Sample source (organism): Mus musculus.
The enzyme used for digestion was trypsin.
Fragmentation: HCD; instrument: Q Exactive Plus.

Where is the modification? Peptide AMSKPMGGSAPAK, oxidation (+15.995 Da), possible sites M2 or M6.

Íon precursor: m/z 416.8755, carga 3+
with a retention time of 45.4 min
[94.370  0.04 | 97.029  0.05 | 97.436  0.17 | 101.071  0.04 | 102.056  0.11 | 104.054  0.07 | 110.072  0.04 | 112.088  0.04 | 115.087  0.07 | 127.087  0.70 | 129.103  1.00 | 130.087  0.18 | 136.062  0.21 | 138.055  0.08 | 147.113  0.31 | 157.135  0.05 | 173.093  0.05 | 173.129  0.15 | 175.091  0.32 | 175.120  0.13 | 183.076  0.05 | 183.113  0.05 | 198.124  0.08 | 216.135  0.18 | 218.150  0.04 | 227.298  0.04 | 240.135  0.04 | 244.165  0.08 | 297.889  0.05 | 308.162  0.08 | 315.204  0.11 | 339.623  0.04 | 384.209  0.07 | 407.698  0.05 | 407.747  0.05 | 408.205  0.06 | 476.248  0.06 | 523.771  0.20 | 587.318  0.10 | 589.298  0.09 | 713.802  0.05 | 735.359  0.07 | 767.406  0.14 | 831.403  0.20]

With the modification on M6 there is a fit to y11++ at 523.771 and y9+ at 831.403; with it on M2 there is not. Site assignment: M6 (AMSKPM[Oxidation]GGSAPAK).

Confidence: 0.98
Peak assignments: {"y1+": 147.11, "y2+": 218.15, "y3+": 315.20, "y7+": 587.32, "y9+": 831.40, "y11++": 523.77, "y1-H2O+": 129.10, "y1-NH3+": 130.09, "y9-CH4SO+": 767.41, "y9-NH3++": 407.70, "a2+": 175.09, "int. APA": 240.14, "immonium M": 104.05}